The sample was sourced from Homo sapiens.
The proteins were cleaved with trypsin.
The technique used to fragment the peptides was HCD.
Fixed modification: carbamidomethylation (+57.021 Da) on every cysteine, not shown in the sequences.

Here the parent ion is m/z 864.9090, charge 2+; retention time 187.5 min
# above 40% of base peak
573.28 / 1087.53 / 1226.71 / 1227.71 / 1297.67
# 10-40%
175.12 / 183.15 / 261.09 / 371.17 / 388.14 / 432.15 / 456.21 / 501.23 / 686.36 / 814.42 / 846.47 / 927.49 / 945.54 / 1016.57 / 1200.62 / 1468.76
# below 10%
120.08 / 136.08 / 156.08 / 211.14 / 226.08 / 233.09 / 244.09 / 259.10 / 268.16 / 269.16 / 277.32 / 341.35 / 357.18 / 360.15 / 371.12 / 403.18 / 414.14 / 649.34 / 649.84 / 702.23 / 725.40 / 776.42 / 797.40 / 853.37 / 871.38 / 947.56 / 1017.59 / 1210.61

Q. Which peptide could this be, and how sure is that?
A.
#1 MEGNPICIQIPWDR [confident]

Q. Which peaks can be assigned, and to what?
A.
175.12	y1
183.15	int PI-28
211.14	int PI
233.09	a2
261.09	b2
371.17	int PIC
414.14	b4-18
432.15	b4
573.28	y4
649.34	y10^2+
649.84	y10^2+ iso1
686.36	y5
725.40	int PICIQI
797.40	y6-17
814.42	y6
927.49	y7
1087.53	y8
1200.62	y9
1297.67	y10
1468.76	y12

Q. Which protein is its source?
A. Cryptochrome-2 (CRY2, Q49AN0), residues 328 to 341.

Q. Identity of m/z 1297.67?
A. m/z 1297.67 corresponds to y10, i.e. the last 10 residues (PICIQIPWDR), charge 1+.